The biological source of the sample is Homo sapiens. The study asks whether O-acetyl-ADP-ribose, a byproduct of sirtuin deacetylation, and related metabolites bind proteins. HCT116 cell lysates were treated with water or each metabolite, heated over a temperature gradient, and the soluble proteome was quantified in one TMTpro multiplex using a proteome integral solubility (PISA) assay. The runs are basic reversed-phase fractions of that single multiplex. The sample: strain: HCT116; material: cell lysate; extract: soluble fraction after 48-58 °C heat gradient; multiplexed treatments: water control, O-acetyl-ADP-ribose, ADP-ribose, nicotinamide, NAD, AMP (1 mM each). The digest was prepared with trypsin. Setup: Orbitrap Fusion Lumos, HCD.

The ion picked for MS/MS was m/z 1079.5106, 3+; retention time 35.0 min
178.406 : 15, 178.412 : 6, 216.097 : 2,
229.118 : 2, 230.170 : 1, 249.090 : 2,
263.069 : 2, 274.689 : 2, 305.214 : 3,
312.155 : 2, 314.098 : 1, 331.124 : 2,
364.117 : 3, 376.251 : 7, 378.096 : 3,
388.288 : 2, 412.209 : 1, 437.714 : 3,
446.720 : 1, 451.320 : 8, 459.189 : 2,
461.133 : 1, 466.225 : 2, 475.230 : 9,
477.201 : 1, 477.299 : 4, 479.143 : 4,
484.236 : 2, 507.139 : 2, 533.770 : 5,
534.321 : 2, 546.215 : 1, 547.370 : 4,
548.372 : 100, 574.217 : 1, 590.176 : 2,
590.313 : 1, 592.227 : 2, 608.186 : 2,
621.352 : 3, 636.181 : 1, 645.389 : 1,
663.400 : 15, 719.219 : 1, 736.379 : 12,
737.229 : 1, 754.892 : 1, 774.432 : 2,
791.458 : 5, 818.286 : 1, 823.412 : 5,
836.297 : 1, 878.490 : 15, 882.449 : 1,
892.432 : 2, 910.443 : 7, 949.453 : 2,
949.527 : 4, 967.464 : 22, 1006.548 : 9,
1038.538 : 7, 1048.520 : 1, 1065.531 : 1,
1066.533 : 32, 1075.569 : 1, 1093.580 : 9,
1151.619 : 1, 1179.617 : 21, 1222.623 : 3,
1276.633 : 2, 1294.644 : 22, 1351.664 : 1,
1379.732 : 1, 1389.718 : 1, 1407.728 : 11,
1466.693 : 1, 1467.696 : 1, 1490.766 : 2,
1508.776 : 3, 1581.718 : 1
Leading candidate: [TMTpro]-ATGSDSSGVIDLTM[Oxidation]DDEESGASQDPK[TMTpro], 99%
PTMs: a TMTpro tag on the N-terminus, oxidation on M14 and a TMTpro tag on K26 | Chemical formula: C119[13C]14H216N30[15N]4O56S | Calculated mass: 3235.5171 Da | Bonds covered: 25 of 25
Fragment assignments: [(216.097, "internal SQ"), (229.118, "internal ID"), (249.090, "internal TM[Oxidation]"), (263.069, "internal M[Oxidation]D"), (274.689, "y2++"), (305.214, "whole tag"), (331.124, "internal SQD"), (364.117, "internal TM[Oxidation]D"), (376.251, "b1"), (378.096, "internal M[Oxidation]DD"), (451.320, "y1"), (477.201, "internal DLTM[Oxidation]"), (477.299, "b2"), (479.143, "internal TM[Oxidation]DD"), (507.139, "internal M[Oxidation]DDE"), (534.321, "b3"), (548.372, "y2"), (621.352, "b4"), (645.389, "y3-H2O"), (663.400, "y3"), (736.379, "b5"), (774.432, "y4-NH3"), (791.458, "y4"), (823.412, "b6"), (878.490, "y5"), (882.449, "a7"), (892.432, "b7-H2O"), (910.443, "b7"), (949.453, "b8-H2O"), (949.527, "y6"), (967.464, "b8"), (1006.548, "y7"), (1038.538, "a9"), (1048.520, "b9-H2O"), (1066.533, "b9"), (1075.569, "y8-H2O"), (1093.580, "y8"), (1151.619, "a10"), (1179.617, "b10"), (1222.623, "y9"), (1276.633, "b11-H2O"), (1294.644, "b11"), (1351.664, "y10"), (1379.732, "a12"), (1389.718, "b12-H2O"), (1407.728, "b12"), (1466.693, "y11"), (1467.696, "y11 isotope"), (1490.766, "b13-H2O"), (1508.776, "b13"), (1581.718, "y12")]